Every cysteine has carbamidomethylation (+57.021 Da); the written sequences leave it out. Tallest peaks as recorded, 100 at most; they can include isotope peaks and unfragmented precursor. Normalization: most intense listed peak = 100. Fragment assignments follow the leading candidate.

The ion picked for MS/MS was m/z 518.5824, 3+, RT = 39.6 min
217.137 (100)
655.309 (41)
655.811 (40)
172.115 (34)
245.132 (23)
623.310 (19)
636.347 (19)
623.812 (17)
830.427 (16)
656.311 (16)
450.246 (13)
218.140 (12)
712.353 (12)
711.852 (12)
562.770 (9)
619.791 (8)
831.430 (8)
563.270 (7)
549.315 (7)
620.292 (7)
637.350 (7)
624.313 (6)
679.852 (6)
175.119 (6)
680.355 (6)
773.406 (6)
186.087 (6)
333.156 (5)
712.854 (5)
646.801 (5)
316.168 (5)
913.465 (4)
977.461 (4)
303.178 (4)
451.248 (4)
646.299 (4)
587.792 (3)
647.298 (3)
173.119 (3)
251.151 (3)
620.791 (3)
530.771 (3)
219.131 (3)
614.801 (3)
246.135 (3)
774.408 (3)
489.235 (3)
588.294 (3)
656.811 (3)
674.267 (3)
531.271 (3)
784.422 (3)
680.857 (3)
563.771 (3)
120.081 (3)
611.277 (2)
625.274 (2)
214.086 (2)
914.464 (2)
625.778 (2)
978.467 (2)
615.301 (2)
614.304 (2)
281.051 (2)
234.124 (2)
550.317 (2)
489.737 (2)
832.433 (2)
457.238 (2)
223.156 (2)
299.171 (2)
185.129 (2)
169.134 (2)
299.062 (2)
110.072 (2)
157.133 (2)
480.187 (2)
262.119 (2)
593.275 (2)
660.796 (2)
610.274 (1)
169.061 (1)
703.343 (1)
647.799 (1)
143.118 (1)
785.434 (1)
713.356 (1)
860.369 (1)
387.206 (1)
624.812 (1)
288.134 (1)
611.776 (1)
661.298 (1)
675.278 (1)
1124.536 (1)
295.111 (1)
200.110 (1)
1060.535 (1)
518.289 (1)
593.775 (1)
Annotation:
175.12,y(1)
303.18,y(2)
450.25,y(3)
549.32,y(4)
636.35,y(5)
773.41,y(6)
387.21,y(6)++
830.43,y(7)
977.46,y(8)
489.24,y(8)++
1124.54,y(9)
562.77,y(9)++
619.79,y(10)++
655.31,y(11)++
711.85,y(12)++
245.13,b(2)
316.17,b(3)
913.47,y(8)-CH4SO
457.24,y(8)-CH4SO++
1060.54,y(9)-CH4SO
530.77,y(9)-CH4SO++
587.79,y(10)-CH4SO++
611.28,y(10)-NH3++
623.31,y(11)-CH4SO++
646.30,y(11)-H2O++
646.80,y(11)-NH3++
679.85,y(12)-CH4SO++
703.34,y(12)-NH3++
217.14,a(2)
157.13,internal LA-CO
185.13,internal LA
186.09,internal AN
234.12,internal NF-CO
262.12,internal NF
295.11,internal FM(+15.99)
299.17,internal LAN
333.16,internal ANF
110.07,imm. H
120.08,imm. F
218.14,a(2) isotope
246.14,b(2) isotope
451.25,y(3) isotope
489.74,y(8)++ isotope
531.27,y(9)-CH4SO++ isotope
550.32,y(4) isotope
563.27,y(9)++ isotope
563.77,y(9)++ 2nd isotope
588.29,y(10)-CH4SO++ isotope
611.78,y(10)-NH3++ isotope
620.29,y(10)++ isotope
620.79,y(10)++ 2nd isotope
623.81,y(11)-CH4SO++ isotope
624.31,y(11)-CH4SO++ 2nd isotope
624.81,y(11)-CH4SO++ 3rd isotope
637.35,y(5) isotope
647.30,y(11)-NH3++ isotope
647.80,y(11)-NH3++ 2nd isotope
655.81,y(11)++ isotope
656.31,y(11)++ 2nd isotope
656.81,y(11)++ 3rd isotope
680.36,y(12)-CH4SO++ isotope
680.86,y(12)-CH4SO++ 2nd isotope
712.35,y(12)++ isotope
712.85,y(12)++ 2nd isotope
713.36,y(12)++ 3rd isotope
774.41,y(6) isotope
831.43,y(7) isotope
832.43,y(7) 2nd isotope
914.46,y(8)-CH4SO isotope
978.47,y(8) isotope
Best match: MLANFM(+15.99)GHSVFQR
Reliability: almost certain
PTMs: oxidation on M6 | Theoretical neutral mass: 1552.7279 Da | Precursor mass error: -1.6 ppm | Protein match: Thyrotropin-releasing hormone-degrading ectoenzyme (TRHDE, Q9UKU6) | Organism: Homo sapiens

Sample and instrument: In terms of species, the sample is from Homo sapiens. Enzyme used for proteolysis: trypsin. Ions fragmented via HCD.